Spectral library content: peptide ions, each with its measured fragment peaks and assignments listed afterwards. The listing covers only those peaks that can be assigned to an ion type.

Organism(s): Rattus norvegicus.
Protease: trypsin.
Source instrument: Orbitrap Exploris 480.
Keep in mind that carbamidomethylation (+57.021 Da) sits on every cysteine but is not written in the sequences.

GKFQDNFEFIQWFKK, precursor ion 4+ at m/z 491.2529
120.081,100% F immonium
129.102,50% y_1-H2O
147.113,10% y_1
186.123,9% b_2
275.208,6% y_2
360.199,5% y_5-NH3 2+
422.276,6% y_3
608.355,13% y_4
719.388,11% y_5-NH3
736.413,10% y_5
849.499,6% y_6
996.568,8% y_7
1107.598,8% y_8-H2O
Conf.: 0.99